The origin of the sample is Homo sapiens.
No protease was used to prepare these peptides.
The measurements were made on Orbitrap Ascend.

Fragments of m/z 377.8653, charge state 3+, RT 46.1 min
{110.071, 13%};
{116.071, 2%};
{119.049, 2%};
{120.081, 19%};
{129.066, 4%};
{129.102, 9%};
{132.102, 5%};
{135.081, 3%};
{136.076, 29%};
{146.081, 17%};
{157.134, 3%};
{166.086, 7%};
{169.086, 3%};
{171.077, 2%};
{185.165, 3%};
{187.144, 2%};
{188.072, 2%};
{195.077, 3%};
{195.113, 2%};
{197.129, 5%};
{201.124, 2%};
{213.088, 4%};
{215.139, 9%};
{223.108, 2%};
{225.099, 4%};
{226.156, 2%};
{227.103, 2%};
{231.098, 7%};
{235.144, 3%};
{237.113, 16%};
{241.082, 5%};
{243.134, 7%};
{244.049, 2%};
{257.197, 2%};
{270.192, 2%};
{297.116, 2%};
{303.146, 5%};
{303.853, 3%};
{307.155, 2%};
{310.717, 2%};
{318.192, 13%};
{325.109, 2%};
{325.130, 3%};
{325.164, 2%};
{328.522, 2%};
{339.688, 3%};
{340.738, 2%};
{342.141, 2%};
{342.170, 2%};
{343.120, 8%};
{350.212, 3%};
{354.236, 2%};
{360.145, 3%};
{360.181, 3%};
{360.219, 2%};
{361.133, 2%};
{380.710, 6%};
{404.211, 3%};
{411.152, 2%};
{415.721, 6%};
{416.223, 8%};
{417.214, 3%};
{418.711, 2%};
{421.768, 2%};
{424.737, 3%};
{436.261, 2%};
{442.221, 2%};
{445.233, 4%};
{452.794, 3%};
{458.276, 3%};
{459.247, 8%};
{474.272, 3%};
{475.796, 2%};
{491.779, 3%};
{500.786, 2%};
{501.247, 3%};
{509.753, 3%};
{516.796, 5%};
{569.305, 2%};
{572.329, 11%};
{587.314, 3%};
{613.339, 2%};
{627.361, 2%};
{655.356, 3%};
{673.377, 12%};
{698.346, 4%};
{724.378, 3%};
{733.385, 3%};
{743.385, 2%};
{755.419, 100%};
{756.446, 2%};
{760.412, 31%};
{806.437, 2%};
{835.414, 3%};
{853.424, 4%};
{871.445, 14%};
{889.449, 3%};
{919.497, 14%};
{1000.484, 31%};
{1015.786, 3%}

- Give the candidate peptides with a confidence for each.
  1. LEESTIRHF [confident, 99%]

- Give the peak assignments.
    110.071 H immonium
  120.081 F immonium
  166.086 y1
  215.139 a2
  243.134 b2
  303.146 y2
  380.710 y6^2+
  442.221 y3-NH3
  445.233 y7^2+
  458.276 internal STIR
  459.247 y3
  509.753 y8^2+
  572.329 y4
  673.377 y5
  743.385 y6-NH3
  760.412 y6
  871.445 y7-H2O
  889.449 y7
  1000.484 y8-H2O

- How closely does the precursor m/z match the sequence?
  Taking 377.8646 as the calculated m/z, the error equals +1.8 ppm.